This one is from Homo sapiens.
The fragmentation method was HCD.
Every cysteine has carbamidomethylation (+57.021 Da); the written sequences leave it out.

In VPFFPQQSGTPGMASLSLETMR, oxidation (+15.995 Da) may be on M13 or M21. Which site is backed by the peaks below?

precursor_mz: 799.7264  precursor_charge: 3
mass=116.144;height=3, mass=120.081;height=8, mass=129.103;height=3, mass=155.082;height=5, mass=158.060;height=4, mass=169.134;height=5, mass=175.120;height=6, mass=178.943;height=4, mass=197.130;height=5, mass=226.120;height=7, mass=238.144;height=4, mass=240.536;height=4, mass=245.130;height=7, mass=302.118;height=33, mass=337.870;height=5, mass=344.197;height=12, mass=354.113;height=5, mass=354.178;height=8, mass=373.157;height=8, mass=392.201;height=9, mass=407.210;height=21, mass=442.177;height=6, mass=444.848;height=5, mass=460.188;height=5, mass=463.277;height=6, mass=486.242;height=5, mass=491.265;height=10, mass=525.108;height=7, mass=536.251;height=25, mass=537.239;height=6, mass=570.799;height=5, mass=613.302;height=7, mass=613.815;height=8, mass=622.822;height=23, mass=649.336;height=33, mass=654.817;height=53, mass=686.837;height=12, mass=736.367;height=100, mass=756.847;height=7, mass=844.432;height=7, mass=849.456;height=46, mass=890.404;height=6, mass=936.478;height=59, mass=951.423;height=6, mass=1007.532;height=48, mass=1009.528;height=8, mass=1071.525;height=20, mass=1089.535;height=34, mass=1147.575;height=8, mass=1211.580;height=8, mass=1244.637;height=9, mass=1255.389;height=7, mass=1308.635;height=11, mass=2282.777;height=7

Site: M13. Peptide: VPFFPQQSGTPGM(+15.99)ASLSLETMR. M13 fits y6 at 736.367, y8 at 936.478 and y9 at 1007.532; the alternative, M21, fails to.

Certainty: 99%
Fragment matches:
mz,ion
736.367,y6
936.478,y8
654.817,y12++
1007.532,y9
849.456,y7
1089.535,b10
649.336,y5
302.118,internal PGM(+15.99)
536.251,y4
622.822,y12-CH4SO++
407.210,y3
1071.525,b10-H2O
344.197,b3
1308.635,y12
491.265,b4
392.201,internal PFF
1244.637,y12-CH4SO
354.178,internal PQQ
120.081,Imm-F
1211.580,y11
1147.575,y11-CH4SO
373.157,internal PGM(+15.99)A
844.432,b7
226.120,internal PQ
245.130,internal PF
175.120,y1
460.188,internal PGM(+15.99)AS
169.134,a2
155.082,internal PG
197.130,b2